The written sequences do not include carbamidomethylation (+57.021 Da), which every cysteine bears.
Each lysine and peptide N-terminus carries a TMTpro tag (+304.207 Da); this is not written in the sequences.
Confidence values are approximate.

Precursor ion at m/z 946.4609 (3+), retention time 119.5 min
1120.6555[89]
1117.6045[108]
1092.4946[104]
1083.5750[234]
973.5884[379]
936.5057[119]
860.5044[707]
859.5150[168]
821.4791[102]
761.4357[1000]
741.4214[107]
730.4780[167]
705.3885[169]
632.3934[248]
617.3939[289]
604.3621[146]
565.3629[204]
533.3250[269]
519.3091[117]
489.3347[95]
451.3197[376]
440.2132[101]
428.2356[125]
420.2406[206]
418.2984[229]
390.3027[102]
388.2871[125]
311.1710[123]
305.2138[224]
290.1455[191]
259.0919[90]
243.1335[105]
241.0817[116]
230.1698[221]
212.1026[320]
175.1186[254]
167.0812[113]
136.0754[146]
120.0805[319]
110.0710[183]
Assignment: IAQLEEELEEEQSNMELLN(+0.98)DR (prob. 60%); or IAQLEEELEEEQSN(+0.98)MELLNDR (prob. 20%)
Precursor neutral mass: 2836.361 Da
Fragment assignments (first sequence):
| m/z | ion |
|---|---|
| 175.1186 | y(1) |
| 290.1455 | y(2) |
| 305.2138 | tag ion |
| 390.3027 | a(1) |
| 418.2984 | b(1) |
| 489.3347 | b(2) |
| 617.3939 | b(3) |
| 730.4780 | b(4) |
| 859.5150 | b(5) |
| 1092.4946 | y(9) |
| 1117.6045 | b(7) |

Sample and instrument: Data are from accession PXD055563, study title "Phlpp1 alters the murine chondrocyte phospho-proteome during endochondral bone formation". The sample was prepared from Mus musculus. Conditions of this sample: material: chondrocytes; extract: total protein (unenriched); fraction: 07. Digestion was done with trypsin. MS instrument: Orbitrap Fusion Lumos.